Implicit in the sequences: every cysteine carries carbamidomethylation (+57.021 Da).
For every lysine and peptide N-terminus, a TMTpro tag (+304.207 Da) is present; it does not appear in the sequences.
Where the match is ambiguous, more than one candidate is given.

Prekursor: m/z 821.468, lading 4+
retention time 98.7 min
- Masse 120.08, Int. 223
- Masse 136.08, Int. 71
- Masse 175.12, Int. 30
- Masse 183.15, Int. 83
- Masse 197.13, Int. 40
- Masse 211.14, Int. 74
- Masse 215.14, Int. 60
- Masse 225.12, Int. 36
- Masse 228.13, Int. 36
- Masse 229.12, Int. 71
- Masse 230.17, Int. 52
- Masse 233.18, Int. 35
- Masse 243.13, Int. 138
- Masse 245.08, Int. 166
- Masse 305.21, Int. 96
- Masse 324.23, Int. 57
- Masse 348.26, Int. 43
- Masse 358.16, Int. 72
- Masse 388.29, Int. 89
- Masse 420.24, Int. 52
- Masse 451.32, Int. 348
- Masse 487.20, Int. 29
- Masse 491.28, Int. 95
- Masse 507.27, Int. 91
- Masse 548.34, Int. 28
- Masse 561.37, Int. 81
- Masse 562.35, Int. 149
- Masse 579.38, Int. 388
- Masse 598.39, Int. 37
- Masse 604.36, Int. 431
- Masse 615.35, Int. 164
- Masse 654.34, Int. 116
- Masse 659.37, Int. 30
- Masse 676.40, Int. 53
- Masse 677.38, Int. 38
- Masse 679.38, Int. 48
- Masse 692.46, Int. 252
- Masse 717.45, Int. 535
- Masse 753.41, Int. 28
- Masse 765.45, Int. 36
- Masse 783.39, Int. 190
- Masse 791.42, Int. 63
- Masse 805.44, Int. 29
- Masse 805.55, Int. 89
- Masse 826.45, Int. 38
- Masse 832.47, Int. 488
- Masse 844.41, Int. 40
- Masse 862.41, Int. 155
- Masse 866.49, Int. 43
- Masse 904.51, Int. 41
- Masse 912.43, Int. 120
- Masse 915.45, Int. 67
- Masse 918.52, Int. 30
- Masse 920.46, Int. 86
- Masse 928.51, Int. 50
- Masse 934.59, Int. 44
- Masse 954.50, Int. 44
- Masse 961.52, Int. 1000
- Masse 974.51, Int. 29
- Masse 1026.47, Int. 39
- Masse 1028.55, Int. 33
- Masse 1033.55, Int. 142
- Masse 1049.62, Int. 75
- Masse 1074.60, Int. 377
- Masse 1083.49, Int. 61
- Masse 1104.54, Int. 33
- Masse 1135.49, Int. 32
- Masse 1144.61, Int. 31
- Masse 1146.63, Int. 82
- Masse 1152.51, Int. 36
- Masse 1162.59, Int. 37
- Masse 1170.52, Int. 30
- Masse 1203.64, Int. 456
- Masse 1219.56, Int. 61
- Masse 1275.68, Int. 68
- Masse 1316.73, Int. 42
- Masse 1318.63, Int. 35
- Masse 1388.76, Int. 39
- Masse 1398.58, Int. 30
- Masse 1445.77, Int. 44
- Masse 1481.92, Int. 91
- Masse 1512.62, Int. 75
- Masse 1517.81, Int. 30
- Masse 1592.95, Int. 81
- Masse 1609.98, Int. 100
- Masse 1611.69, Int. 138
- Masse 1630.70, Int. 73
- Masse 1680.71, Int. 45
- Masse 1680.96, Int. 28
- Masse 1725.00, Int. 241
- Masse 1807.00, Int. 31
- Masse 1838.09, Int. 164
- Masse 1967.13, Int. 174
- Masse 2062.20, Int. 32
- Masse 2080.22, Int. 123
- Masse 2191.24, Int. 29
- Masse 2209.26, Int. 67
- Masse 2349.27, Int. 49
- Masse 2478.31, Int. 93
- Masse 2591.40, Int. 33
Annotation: 451.32 [y1] | 579.38 [y2] | 692.46 [y3] | 805.55 [y4] | 934.59 [y5] | 1049.62 [y6] | 1481.92 [y7] | 1609.98 [y8] | 1725.00 [y9] | 1838.09 [y10] | 1967.13 [y11] | 2080.22 [y12] | 2209.26 [y13] | 420.24 [b1] | 491.28 [b2] | 604.36 [b3] | 717.45 [b4] | 832.47 [b5] | 961.52 [b6] | 1074.60 [b7] | 1203.64 [b8] | 1316.73 [b9] | 1445.77 [b10] | 2349.27 [b15] | 2478.31 [b16] | 2591.40 [b17] | 561.37 [y2-18] | 562.35 [y2-17] | 1592.95 [y8-17] | 2062.20 [y12-18] | 2191.24 [y13-18] | 215.14 [int EL-28] | 225.12 [int EL-18] | 229.12 [int ID] | 243.13 [int EL] | 245.08 [int DE] | 358.16 [int IDE] | 487.20 [int DELE] | 548.34 [int KD] | 659.37 [int KDE-18] | 676.40 [int DQK] | 677.38 [int KDE] | 791.42 [int DQKD] | 805.44 [int QKDE] | 305.21 [whole tag]
Call: DALIDELELELDQKDELIQK, probability 99%
Mods: only the fixed ones | Elemental formula: C127[13C]21H247N27[15N]6O48 | Calculated mass: 3281.8428 Da | Bonds covered: 19 of 19 | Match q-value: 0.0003 | Order not shown by the fragments: none

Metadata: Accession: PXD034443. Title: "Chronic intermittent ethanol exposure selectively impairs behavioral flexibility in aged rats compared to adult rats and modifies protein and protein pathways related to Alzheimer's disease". The biological source of the sample is Rattus norvegicus. Sample conditions: material: hippocampus; time: aged (70 weeks old at start); tmt mix: ethanol gavage and water gavage rats; fraction: 18. The enzyme used for digestion was trypsin. The instrument in this experiment was Q Exactive HF.